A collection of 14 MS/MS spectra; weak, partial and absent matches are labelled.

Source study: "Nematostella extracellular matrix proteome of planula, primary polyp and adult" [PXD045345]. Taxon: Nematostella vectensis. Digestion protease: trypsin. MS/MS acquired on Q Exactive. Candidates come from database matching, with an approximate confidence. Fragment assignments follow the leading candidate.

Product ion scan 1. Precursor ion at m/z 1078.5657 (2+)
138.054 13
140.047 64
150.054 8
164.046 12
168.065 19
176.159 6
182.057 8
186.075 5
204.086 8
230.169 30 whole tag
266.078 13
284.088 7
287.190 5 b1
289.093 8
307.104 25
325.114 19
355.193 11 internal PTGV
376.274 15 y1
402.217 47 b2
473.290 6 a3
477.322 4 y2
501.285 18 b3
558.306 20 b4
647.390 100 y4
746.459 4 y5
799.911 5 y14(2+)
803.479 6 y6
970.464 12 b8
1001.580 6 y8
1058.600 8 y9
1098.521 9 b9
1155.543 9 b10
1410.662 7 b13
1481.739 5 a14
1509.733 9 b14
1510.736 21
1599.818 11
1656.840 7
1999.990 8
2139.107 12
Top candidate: [TMT6plex]-GDVGP[Oxidation]P[Oxidation]GEQGPTGVP[Oxidation]GTK[TMT6plex]
Match probability: 0.70

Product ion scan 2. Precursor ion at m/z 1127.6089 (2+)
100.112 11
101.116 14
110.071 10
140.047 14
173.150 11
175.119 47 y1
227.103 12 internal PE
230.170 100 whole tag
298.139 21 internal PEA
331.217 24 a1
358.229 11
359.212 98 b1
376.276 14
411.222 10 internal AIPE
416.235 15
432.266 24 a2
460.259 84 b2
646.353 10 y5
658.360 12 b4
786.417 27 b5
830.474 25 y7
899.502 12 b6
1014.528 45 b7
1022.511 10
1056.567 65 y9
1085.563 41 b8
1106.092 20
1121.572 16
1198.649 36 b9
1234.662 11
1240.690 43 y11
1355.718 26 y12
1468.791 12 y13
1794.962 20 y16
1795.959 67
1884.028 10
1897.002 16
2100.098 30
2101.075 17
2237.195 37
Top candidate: [TMT6plex]-ETPTQIDAIPEAITELQR
Match probability: 0.99
Error: -1.0 ppm
Matched intensity: 71%
Source protein: Vitellogenin (NEMVEDRAFT_v1g205229, A7S177)
Residues whose order the peaks leave open: P3-T4, P10-E11, A12-I13, T14-Q17

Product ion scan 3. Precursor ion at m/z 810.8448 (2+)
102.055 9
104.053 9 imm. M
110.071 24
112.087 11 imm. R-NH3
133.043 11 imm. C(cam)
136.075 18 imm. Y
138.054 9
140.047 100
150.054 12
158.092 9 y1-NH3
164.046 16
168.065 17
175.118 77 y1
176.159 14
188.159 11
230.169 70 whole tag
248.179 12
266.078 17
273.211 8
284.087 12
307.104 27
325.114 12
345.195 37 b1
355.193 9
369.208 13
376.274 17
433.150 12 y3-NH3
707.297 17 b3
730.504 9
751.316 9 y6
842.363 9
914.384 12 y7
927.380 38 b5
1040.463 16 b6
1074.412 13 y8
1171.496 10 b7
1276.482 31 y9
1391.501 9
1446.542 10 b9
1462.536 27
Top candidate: [TMT6plex]-DW[Oxidation]C[Carbamidomethyl]YGIMC[Carbamidomethyl]DR
Match probability: 0.90
Error: +1.0 ppm
Matched intensity: 51%
Source protein: Uncharacterized protein (NEMVEDRAFT_v1g214960, A7SNH9)
Residues whose order the peaks leave open: C8-D9

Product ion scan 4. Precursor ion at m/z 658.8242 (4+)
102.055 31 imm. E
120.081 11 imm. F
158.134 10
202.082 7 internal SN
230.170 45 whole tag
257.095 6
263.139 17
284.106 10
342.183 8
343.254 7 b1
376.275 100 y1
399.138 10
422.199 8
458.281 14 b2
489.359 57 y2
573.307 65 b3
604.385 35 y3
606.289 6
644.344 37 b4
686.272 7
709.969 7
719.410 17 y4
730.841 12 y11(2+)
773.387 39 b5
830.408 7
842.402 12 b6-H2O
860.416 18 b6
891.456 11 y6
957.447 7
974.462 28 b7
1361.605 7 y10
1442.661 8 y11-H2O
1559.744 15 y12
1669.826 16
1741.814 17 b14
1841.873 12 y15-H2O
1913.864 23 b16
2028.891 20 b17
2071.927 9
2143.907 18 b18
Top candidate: [TMT6plex]-LDDAESNVVVGFLDGDDDLK[TMT6plex] + a calcium ion in place of two protons (+37.947 Da) (site open)
Match probability: 0.90
Source protein: Protein disulfide-isomerase (NEMVEDRAFT_v1g218982, A7SXD7)

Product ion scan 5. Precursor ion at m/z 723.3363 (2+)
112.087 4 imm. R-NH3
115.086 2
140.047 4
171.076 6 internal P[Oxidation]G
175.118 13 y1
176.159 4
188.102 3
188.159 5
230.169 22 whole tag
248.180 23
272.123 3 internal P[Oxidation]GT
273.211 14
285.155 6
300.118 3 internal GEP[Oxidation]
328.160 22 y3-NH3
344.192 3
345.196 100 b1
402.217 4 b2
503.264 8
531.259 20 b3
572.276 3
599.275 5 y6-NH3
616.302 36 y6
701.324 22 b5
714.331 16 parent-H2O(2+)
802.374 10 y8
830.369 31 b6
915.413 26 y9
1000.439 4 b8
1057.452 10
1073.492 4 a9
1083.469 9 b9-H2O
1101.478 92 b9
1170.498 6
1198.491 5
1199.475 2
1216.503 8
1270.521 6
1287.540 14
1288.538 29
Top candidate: [TMT6plex]-DGEP[Oxidation]GEP[Oxidation]GTP[Oxidation]GR
Match probability: 0.75

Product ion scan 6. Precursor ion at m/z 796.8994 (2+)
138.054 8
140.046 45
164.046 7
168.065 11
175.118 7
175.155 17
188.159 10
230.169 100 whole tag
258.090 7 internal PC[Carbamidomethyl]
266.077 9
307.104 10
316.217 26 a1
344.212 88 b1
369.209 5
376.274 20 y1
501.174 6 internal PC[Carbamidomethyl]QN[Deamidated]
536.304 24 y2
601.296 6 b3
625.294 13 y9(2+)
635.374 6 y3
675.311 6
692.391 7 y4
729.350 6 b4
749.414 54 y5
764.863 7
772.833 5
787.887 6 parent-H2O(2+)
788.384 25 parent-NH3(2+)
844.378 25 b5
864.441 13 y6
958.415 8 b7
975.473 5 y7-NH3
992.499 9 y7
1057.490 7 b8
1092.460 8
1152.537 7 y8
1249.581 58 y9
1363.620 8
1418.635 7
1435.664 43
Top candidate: [TMT6plex]-NPC[Carbamidomethyl]QN[Deamidated]GGVC[Carbamidomethyl]K[TMT6plex]
Match probability: 0.99
Error: -0.6 ppm
Matched intensity: 71%
Residues whose order the peaks leave open: none

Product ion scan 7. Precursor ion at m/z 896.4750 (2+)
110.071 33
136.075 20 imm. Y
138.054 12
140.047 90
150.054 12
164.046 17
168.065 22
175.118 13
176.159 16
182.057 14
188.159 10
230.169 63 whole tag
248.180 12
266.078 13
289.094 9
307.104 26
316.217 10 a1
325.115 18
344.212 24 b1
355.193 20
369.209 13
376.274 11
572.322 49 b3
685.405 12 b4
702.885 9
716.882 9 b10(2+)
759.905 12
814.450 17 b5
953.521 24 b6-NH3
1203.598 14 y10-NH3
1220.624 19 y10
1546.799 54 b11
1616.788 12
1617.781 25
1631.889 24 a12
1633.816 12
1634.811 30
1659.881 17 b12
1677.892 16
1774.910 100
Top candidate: [TMT6plex]-NLDIERPTYTNLN
Match probability: 0.99
Error: -0.6 ppm
Matched intensity: 38%
Cleavage: one end was not made by the enzyme
Residues whose order the peaks leave open: L2-D3, R6-T10

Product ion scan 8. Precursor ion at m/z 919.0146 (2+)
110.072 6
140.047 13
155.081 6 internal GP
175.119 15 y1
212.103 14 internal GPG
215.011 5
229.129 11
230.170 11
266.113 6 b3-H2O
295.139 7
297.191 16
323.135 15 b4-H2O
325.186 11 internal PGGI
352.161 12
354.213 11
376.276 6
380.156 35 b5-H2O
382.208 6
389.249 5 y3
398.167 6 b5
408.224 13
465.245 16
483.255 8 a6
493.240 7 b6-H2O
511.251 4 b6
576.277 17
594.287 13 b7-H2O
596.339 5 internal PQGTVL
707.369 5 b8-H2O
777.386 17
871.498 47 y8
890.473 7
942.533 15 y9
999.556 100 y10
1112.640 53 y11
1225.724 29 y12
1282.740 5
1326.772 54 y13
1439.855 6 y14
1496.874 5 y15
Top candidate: EGPGGITLIGAPQGTVLTR
Match probability: 0.99
Error: +2.2 ppm
Matched intensity: 72%
Source protein: Fibrillar collagen NC1 domain-containing protein (NEMVEDRAFT_v1g240903, A7RV65)
Residues whose order the peaks leave open: E1-G4, P12-V16, L17-T18

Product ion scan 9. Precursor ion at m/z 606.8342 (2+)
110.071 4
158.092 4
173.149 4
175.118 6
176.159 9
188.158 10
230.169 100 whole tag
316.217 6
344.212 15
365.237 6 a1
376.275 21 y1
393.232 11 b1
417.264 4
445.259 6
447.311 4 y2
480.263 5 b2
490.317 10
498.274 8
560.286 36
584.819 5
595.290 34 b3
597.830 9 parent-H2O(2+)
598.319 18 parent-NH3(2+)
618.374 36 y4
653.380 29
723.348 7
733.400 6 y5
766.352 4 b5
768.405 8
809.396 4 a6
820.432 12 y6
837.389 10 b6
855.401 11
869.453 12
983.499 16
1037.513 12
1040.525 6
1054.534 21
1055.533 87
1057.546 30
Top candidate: [TMT6plex]-YSN[Deamidated]GNAK[TMT6plex]
Match probability: 0.99
Error: -1.1 ppm
Matched intensity: 43%
Source protein: Protein DD3-3 (NEMVEDRAFT_v1g237252, A7SGR6)
Residues whose order the peaks leave open: G4-N5

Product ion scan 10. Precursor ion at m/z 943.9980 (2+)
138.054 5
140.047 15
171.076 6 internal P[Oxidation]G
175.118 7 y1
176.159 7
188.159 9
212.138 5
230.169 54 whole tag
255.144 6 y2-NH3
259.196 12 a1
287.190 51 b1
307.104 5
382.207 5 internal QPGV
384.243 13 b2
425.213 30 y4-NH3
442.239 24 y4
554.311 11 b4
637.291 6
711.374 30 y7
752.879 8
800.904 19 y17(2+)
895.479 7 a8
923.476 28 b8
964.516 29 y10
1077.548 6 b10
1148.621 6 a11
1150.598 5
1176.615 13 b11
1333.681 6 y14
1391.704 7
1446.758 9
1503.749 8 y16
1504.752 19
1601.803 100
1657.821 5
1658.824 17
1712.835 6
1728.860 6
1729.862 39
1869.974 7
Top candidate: [TMT6plex]-GPP[Oxidation]GPSGQPGVP[Oxidation]GVP[Oxidation]GPR
Match probability: 0.40

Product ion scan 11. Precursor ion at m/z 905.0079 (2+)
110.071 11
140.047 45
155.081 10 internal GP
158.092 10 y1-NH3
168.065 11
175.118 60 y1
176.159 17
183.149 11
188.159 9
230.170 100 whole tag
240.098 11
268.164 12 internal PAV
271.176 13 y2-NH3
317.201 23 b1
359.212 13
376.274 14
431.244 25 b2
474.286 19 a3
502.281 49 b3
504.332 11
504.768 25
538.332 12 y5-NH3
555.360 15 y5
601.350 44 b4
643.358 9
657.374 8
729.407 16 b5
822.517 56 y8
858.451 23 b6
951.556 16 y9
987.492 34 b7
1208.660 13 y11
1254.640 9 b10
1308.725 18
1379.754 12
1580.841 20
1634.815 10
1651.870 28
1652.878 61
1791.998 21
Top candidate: [TMT6plex]-SNAVQEEPAVGPILR
Match probability: 0.99
Error: +1.0 ppm
Matched intensity: 61%
Source protein: Uncharacterized protein (NEMVEDRAFT_v1g197457, A7RI46)
Cleavage: one end was not made by the enzyme
Residues whose order the peaks leave open: P8-V10, G11-L14

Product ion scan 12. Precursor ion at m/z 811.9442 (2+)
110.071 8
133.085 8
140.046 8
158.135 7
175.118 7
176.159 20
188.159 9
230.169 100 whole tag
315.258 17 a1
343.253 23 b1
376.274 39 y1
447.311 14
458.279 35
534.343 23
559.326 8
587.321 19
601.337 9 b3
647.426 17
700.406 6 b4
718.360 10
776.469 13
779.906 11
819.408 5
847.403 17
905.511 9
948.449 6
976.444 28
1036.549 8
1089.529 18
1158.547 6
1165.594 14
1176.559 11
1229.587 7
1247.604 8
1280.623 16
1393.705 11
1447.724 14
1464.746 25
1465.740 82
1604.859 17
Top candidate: [TMT6plex]-IEEVMIGEDK[TMT6plex] via the M+2 peak
Match probability: 0.35
Alternatives: [TMT6plex]-LEMEMEALAK[TMT6plex] (prob. 0.10)
Another sequence also explains some of the peaks.

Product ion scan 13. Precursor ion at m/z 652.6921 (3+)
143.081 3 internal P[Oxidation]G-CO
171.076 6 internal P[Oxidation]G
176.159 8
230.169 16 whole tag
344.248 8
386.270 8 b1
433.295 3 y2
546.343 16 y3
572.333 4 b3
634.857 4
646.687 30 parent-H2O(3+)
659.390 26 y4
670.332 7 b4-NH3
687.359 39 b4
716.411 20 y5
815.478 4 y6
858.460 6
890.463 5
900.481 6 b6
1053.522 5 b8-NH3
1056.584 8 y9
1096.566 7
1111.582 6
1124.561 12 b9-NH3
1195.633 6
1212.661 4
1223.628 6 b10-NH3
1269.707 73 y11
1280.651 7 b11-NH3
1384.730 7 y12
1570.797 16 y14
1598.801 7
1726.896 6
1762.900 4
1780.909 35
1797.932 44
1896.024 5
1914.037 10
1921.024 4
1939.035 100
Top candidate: [TMT6plex]-RGEDGRP[Oxidation]GAVGP[Oxidation]P[Oxidation]GK[TMT6plex]
Match probability: 0.70

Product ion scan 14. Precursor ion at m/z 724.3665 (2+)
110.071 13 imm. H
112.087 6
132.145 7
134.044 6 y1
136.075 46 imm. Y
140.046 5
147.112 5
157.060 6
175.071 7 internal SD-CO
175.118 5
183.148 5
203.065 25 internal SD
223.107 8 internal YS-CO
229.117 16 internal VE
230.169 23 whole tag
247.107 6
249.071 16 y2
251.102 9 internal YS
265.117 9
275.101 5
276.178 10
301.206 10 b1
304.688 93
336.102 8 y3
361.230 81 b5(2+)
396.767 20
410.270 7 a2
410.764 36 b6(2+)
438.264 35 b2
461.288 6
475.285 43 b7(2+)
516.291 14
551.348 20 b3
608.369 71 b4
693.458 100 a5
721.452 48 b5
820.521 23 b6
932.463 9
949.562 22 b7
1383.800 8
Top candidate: [TMT6plex]-AHLGIVEYSDD
Match probability: 0.99
Error: -0.6 ppm
Matched intensity: 76%
Source protein: Uncharacterized protein (NEMVEDRAFT_v1g207976, A7S7G8)
Cleavage: one end was not made by the enzyme
Residues whose order the peaks leave open: none